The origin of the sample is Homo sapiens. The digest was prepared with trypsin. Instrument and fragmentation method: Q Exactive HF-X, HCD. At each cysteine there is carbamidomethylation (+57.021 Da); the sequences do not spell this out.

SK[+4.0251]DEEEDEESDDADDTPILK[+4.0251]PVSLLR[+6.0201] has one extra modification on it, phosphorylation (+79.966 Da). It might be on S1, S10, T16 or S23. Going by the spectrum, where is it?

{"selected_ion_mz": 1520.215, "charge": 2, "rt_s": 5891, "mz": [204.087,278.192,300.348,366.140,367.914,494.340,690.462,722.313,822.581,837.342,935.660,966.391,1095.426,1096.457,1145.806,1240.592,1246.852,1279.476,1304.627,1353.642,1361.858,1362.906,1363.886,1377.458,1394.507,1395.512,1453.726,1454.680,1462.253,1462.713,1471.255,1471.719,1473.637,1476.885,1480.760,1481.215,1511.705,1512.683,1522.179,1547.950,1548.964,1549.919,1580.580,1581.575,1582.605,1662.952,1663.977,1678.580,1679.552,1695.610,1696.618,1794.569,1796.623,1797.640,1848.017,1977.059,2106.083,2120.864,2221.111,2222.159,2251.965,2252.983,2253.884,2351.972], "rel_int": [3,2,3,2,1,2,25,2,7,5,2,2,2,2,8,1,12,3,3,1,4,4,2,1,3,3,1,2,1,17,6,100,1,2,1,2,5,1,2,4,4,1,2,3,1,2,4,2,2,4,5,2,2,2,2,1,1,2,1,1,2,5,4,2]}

y11 at 1246.852, y12 at 1361.858 and y14 at 1547.950 can be matched with the modification on S10, but not with it on T16. S10 accounts for b7 at 837.342, b8 at 966.391 and b9 at 1095.426, which S1 cannot do. S10 accounts for y6 at 690.462, y10 at 1145.806 and y11 at 1246.852, which S23 cannot do. The modification is assigned to S10: SK[+4.0251]DEEEDEES[+79.9663]DDADDTPILK[+4.0251]PVSLLR[+6.0201].

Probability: 99%
Assigned peaks:
mz,ion
494.340,y4
690.462,y6 +PV
822.581,y7 +K[+4.0251]
935.660,y8 +L
1145.806,y10 +PI
1246.852,y11 +T
1361.858,y12 +D
1476.885,y13 +D
1547.950,y14 +A
1662.952,y15 +D
722.313,b6
837.342,b7 +D
966.391,b8 +E
1095.426,b9 +E
1377.458,b11 +S[+79.9663]D
1279.476,b11-H3PO4
1394.507,b12-H3PO4
1580.580,b14-H3PO4
1695.610,b15-H3PO4
1796.623,b16-H3PO4
2251.965,b20-H3PO4
1511.705,prec-NH3(2+)
1395.512,b12-H3PO4 M+1
1548.964,y14 M+1
1581.575,b14-H3PO4 M+1
1696.618,b15-H3PO4 M+1
1797.640,b16-H3PO4 M+1